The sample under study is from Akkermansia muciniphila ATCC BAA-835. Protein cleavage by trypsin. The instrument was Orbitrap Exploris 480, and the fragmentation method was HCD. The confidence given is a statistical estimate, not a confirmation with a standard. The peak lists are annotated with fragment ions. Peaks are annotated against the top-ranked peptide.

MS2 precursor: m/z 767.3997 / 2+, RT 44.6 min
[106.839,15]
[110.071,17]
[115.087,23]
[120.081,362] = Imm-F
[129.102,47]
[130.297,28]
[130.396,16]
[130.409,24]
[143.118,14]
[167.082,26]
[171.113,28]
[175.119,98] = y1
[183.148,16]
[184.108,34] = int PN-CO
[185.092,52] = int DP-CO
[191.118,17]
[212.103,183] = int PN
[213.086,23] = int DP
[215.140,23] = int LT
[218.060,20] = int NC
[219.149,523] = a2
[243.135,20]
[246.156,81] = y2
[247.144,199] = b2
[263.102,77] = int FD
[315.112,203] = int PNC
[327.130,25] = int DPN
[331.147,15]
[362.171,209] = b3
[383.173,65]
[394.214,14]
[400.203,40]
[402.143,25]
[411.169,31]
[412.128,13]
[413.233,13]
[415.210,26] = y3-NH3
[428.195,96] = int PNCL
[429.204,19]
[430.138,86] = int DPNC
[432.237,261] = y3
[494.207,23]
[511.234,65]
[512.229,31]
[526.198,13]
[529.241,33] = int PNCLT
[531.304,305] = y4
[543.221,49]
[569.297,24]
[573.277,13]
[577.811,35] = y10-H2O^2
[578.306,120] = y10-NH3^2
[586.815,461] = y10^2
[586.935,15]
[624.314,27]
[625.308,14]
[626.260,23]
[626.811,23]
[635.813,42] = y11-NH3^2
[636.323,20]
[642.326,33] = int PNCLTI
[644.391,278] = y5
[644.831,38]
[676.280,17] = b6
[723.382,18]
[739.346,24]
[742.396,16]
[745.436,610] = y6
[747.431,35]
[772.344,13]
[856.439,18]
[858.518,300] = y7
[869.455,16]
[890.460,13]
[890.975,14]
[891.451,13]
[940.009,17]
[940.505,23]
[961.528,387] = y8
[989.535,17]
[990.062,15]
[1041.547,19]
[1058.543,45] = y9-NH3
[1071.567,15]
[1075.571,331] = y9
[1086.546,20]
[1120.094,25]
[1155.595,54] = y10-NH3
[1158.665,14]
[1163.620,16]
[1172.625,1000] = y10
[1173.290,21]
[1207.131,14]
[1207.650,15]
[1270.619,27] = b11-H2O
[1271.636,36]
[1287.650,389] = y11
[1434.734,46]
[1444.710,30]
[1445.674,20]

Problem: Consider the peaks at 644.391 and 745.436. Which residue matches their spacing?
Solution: The interval measures 101.045 and matches threonine (T), residue mass 101.048.

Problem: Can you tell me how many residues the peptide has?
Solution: It contains 13 residues.

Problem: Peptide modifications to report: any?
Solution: None.

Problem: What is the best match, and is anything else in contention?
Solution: VFDPNCLTIVWAR [99%]

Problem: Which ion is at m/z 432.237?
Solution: mz=432.237; ion=y3; description=the last 3 residues (WAR), charge 1+